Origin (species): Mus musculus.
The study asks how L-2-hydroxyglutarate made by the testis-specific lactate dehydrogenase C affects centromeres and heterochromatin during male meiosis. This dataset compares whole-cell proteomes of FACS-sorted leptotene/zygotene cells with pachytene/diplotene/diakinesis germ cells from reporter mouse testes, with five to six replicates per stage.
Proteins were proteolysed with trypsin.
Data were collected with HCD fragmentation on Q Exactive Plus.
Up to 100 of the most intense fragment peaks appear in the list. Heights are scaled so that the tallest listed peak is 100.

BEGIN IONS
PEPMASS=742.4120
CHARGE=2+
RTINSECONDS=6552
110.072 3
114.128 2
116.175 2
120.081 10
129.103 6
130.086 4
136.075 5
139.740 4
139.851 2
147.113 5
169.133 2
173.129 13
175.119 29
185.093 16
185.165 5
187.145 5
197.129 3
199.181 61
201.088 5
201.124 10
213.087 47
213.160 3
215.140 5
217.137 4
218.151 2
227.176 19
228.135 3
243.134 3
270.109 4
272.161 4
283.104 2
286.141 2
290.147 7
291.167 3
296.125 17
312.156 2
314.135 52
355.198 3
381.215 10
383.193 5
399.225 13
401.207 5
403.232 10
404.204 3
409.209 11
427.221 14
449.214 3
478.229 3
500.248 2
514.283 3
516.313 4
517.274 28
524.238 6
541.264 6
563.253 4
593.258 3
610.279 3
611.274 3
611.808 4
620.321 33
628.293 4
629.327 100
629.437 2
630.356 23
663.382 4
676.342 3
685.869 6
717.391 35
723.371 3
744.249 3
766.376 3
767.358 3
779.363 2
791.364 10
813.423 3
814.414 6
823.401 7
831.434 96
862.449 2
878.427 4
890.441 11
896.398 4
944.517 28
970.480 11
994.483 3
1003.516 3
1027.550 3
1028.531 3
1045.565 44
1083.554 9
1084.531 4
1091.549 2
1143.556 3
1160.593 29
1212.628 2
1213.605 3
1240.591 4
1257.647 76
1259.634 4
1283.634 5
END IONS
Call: LLPDTINSINLDR, probability 99%
Calculated monoisotopic mass: 1482.8042 Da; Mass error: +3.5 ppm; Matched intensity: 75%; Backbone bonds with an ion: 12 of 12; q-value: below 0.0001; Protein: Cytoskeleton-associated protein 5 (Ckap5, A2AGT5); Residues: 1719-1731; Observed mass: 1482.809 Da; Order taken from the database: none
Labelled peaks: 173.129 [SI-CO internal], 175.119 [y1], 185.093 [PD-CO internal], 187.145 [TI-CO internal], 197.129 [TI-H2O internal], 199.181 [a2], 201.124 [SI internal], 213.087 [PD internal], 215.140 [TI internal], 227.176 [b2], 228.135 [IN internal], 290.147 [y2], 296.125 [PDT-H2O internal], 314.135 [PDT internal], 403.232 [y3], 427.221 [LPDT internal], 500.248 [y4-NH3], 514.283 [y9-H2O^2], 517.274 [y4], 541.264 [PDTIN internal], 620.321 [y11-H2O^2], 628.293 [PDTINS internal], 629.327 [y11^2], 630.356 [y5], 685.869 [y12^2], 717.391 [y6], 813.423 [y7-H2O], 814.414 [y7-NH3], 831.434 [y7], 944.517 [y8], 1027.550 [y9-H2O], 1028.531 [y9-NH3], 1045.565 [y9], 1143.556 [y10-NH3], 1160.593 [y10], 1257.647 [y11]